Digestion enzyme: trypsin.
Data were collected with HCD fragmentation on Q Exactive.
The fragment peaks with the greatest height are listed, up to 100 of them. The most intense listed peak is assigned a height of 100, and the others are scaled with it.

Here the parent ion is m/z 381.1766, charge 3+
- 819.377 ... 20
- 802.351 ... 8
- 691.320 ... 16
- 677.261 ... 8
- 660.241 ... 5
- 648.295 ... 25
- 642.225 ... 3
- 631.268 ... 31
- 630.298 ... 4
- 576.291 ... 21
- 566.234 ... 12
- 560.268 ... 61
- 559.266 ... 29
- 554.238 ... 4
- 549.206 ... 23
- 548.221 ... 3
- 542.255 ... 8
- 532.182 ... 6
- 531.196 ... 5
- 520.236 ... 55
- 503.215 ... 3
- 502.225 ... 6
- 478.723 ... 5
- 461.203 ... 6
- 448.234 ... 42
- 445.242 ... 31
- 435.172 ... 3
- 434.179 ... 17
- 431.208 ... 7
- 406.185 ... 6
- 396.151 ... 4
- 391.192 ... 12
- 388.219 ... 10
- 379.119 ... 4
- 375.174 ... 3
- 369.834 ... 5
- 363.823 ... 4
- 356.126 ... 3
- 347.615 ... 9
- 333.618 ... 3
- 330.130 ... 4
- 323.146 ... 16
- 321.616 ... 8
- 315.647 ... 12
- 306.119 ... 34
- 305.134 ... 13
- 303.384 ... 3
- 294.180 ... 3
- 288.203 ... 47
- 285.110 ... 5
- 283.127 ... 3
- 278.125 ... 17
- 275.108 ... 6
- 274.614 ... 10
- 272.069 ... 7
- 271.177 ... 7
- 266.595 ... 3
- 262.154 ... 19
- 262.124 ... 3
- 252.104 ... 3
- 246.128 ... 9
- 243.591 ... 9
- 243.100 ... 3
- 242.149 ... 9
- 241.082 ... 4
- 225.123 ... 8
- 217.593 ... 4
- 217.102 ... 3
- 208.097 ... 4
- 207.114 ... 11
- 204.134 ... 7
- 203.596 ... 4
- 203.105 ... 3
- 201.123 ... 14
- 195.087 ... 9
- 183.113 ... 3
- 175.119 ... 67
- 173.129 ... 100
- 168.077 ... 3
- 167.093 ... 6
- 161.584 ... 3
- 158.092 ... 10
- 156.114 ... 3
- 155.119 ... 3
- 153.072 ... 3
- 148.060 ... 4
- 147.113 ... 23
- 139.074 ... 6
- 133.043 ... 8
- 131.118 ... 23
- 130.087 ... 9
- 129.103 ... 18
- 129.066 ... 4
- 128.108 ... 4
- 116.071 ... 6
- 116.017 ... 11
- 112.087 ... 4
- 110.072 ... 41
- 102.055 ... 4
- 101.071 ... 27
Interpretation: QGHQDQC(cam)IR (prob. 0.99)
Modifications: carbamidomethylation on C7
Formula: C44H72N18O16S
Theoretical neutral mass: 1140.5094 Da
Error: -1.3 ppm
Share of listed intensity explained: 43%
Backbone bonds with an ion: 7 of 8
Measured neutral mass: 1140.508 Da
Stretches of unproven order: Q1-G2
Ion assignments: 101.07: a(1) | 110.07: imm. H | 112.09: imm. R-NH3 | 133.04: imm. C(cam) | 153.07: b(3)-H2O^2 | 158.09: a(2) | 167.09: int(GH-CO) | 168.08: b(2)-H2O | 175.12: y(1) | 195.09: int(GH) | 217.10: b(4)-H2O^2 | 217.59: b(4)-NH3^2 | 271.18: y(2)-NH3 | 274.61: b(5)-H2O^2 | 275.11: b(5)-NH3^2 | 288.20: y(2) | 305.13: b(3)-H2O | 306.12: b(3)-NH3 | 323.15: b(3) | 375.17: parent-H2O^3 | 431.21: y(3)-NH3 | 434.18: b(4)-NH3 | 448.23: y(3) | 478.72: y(7)^2 | 532.18: int(QDQC(cam)) | 548.22: b(5)-H2O | 549.21: b(5)-NH3 | 559.27: y(4)-NH3 | 566.23: b(5) | 576.29: y(4) | 677.26: b(6)-NH3 | 691.32: y(5) | 802.35: y(6)-NH3 | 819.38: y(6)